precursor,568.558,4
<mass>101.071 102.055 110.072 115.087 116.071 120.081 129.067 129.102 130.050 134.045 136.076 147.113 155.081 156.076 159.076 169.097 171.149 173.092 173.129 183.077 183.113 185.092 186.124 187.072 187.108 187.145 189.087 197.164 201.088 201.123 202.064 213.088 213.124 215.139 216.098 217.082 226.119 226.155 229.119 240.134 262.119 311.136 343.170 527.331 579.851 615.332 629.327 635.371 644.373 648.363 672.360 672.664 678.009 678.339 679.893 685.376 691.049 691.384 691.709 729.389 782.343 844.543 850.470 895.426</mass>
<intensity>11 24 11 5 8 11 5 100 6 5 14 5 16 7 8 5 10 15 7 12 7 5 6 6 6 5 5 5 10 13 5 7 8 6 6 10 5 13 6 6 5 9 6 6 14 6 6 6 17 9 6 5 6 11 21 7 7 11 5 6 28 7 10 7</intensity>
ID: EAQERADIAESQVNKLRVKS (0.90)
Modified residues: none
Molecular formula: C94H163N31O34
Explained intensity: 34%
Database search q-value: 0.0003
Residues whose order the peaks leave open: E1-A2, E4-A6, D7-I8, S11-V13, N14-S20
Peak labels:
844.543 y7
579.851 y10++
644.373 y11++
679.893 y12++
648.363 y17+++
691.049 y18+++
201.088 b2
343.170 b6++
527.331 y9-H2O++
635.371 y11-H2O++
183.077 b2-H2O
311.136 b3-H2O
782.343 b7-H2O
895.426 b8-H2O
102.055 a1
173.092 a2
101.071 immonium Q
691.384 y18+++ M+1

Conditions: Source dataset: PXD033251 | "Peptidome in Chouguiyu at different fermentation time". Species of origin: Siniperca chuatsi. The sample: material: fermented fish (Chouguiyu); treatment: spontaneous fermentation; time: 8 days fermentation; extract: peptide extract (0.01 M HCl, ethanol deproteinised). No digest: the peptides were measured without adding a protease. Instrument used: Q Exactive HF. Fragmentation used: HCD.